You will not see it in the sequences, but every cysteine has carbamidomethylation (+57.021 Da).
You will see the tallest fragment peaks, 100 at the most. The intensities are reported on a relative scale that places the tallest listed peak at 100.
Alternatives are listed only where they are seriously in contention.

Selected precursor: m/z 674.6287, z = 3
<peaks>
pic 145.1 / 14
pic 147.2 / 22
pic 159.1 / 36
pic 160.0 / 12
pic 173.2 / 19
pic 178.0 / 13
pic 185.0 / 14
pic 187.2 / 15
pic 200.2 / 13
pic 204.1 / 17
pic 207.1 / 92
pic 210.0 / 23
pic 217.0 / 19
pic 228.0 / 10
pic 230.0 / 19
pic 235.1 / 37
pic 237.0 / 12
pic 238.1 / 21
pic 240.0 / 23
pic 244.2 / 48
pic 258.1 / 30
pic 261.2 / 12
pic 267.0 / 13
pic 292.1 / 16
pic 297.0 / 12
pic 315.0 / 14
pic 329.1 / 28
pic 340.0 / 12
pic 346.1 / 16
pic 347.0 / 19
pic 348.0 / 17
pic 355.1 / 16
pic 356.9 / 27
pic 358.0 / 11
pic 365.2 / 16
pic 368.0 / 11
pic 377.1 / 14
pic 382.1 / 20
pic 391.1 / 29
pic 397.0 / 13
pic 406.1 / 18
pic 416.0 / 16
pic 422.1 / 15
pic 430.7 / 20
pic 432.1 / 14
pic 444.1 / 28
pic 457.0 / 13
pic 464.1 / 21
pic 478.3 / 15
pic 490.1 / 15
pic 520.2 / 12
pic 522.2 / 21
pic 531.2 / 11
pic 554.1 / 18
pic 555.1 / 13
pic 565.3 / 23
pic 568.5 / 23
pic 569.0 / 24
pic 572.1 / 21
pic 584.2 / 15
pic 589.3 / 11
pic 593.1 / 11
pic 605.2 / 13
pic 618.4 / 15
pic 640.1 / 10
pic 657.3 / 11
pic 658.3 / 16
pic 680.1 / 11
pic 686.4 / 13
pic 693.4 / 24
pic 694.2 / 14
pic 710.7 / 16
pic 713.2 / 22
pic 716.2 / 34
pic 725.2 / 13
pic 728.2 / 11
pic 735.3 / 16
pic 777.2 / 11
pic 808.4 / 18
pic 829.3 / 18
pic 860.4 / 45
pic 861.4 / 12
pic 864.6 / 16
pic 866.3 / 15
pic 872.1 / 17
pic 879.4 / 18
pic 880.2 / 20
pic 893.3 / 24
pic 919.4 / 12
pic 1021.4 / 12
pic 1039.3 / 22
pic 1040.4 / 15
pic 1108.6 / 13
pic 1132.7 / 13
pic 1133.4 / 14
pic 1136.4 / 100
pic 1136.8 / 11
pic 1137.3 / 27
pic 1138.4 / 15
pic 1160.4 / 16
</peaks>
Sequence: SFFSASCVPCADQSSFPK
Probability correct: 99%
Modified residues: only the fixed ones
Bonds covered: 13 of 17
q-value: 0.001
Residues the ladder does not order: S1-F2, S4-C7
What each peak is: y10 = 1136.4 | a2 = 207.1 | y2 = 244.2 | b2 = 235.1 | y3 = 391.1 | y10(2+) = 569.0 | y6 = 693.4 | y5 = 565.3 | y1 = 147.2 | y9 = 1039.3 | b3 = 382.1 | y8 = 879.4 | y7 = 808.4 | y4 = 478.3 | y9 isotope = 1040.4 | y11(2+) = 618.4 | y9(2+) = 520.2

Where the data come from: Proteins were proteolysed with trypsin. Method used for fragmentation: HCD. The fragment scans are low resolution (about ±0.5 m/z).